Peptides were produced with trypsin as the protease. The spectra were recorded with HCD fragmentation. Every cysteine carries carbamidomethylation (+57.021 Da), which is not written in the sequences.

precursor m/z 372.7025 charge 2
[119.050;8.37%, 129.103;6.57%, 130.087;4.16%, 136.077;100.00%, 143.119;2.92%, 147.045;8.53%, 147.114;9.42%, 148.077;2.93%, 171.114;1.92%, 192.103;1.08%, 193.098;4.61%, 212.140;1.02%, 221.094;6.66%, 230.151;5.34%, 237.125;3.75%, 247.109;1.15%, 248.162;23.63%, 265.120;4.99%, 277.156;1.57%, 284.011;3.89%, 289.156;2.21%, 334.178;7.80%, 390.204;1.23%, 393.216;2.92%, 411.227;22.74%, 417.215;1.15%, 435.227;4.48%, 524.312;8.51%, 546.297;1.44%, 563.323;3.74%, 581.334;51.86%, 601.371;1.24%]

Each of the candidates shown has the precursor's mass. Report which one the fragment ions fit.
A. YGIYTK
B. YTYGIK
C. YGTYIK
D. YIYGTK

Answer: A, YGIYTK. Tally of matched b and y ions: 7 for A, 3 for B, 4 for C and 4 for D.

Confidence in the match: 99%
Peak assignments:
- y1-H2O, 129.103
- y1-NH3, 130.087
- imm(Y), 136.077
- int. GI-CO, 143.119
- y1, 147.114
- int. GI, 171.114
- a2, 193.098
- b2, 221.094
- y2-H2O, 230.151
- int. YT-CO, 237.125
- int. YT-H2O, 247.109
- y2, 248.162
- int. YT, 265.120
- int. IY, 277.156
- b3, 334.178
- y3-H2O, 393.216
- y3, 411.227
- int. GIYT, 435.227
- y4, 524.312
- y5-H2O, 563.323
- y5, 581.334